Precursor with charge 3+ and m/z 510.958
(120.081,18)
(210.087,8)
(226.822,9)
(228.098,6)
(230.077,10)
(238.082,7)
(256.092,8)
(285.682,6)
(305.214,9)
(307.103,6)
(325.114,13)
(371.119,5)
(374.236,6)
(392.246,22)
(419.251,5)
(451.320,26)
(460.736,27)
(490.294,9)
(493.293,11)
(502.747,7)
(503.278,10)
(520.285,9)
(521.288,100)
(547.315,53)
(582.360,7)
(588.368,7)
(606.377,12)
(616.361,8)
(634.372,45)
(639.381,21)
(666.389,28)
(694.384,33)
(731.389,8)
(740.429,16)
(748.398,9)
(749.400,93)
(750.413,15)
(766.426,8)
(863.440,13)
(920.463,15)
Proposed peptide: [TMTpro]-GGAGFPTGMK[TMTpro]
ID confidence: high, 99%
Mods: a TMTpro tag on the N-terminus and a TMTpro tag on K10
Theoretical neutral mass: 1529.8521 Da
Share of listed intensity explained: 44%
Bond coverage: 7 of 9
Taxon: Bdellovibrio bacteriovorus
Precursor neutral mass: 1529.852 Da
Peak labels: Imm-F (120.081); whole tag (305.214); y1 (451.320); b3 (490.294); y7^2 (521.288); b4 (547.315); y2 (582.360); y3 (639.381); a5 (666.389); b5 (694.384); y4 (740.429)

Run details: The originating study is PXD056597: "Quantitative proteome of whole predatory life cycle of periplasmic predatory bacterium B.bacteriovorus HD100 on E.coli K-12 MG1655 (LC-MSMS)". Sample organism: Bdellovibrio bacteriovorus HD100. Sample conditions: strain: HD100 and K-12 MG1655; material: cell pellet; genotype: wild type; medium: Ca/HEPES buffer. Proteolysis: trypsin. Instrument: Orbitrap Fusion Lumos.